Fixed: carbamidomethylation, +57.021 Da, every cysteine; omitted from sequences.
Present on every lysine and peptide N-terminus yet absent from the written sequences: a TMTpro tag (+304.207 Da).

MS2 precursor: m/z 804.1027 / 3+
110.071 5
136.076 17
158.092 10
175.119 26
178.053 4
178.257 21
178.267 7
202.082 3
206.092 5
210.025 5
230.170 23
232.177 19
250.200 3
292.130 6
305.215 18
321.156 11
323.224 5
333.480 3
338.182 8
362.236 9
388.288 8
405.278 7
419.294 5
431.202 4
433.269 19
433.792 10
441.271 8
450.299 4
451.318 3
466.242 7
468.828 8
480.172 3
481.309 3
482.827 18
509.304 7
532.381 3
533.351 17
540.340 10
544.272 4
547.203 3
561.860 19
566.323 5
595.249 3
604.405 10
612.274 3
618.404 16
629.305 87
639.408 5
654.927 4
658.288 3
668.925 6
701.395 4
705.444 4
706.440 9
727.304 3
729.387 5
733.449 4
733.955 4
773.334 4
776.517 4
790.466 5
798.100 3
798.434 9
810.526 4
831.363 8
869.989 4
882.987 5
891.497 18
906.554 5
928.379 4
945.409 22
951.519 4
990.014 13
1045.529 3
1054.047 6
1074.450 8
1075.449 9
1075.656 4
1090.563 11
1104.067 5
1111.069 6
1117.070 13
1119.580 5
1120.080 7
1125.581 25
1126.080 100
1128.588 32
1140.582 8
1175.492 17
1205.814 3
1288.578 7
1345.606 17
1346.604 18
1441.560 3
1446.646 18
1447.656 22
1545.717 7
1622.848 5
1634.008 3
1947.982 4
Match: QKVTGLTENSDYQYR, 0.99
Mods: only the fixed ones
Calculated monoisotopic mass: 2409.2785 Da
Error: +3.2 ppm
Bond coverage: 13 of 14
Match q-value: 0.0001
Stretches of unproven order: S10-D11
Labelled peaks:
ion	m/z
imm. Y	136.076
y1-17	158.092
y1	175.119
internal NS	202.082
internal YQ	292.130
cleaved tag	305.215
y2-17	321.156
y2	338.182
a1	405.278
b1	433.269
y3	466.242
internal NSDY	480.172
b3(2+)	482.827
internal KV	532.381
b4(2+)	533.351
b5(2+)	561.860
y4-17	612.274
b6(2+)	618.404
y4	629.305
b7(2+)	668.925
y5-17	727.304
b8(2+)	733.449
b8(2+) isotope	733.955
b9(2+)	790.466
parent-18(3+)	798.100
parent-17(3+)	798.434
y6	831.363
b11-17(2+)	882.987
b11(2+)	891.497
y7-17	928.379
y7	945.409
y8	1074.450
y8 isotope	1075.449
y9	1175.492
y10	1288.578
y11	1345.606
y11 isotope	1346.604
y12	1446.646
y12 isotope	1447.656
y13	1545.717

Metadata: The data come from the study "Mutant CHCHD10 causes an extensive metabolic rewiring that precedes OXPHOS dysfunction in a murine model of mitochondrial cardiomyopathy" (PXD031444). Sample species: Mus musculus. Conditions of this sample: material: heart. The proteins had been digested by trypsin. For these measurements the instrument was Orbitrap Fusion Lumos and fragmentation was done by HCD.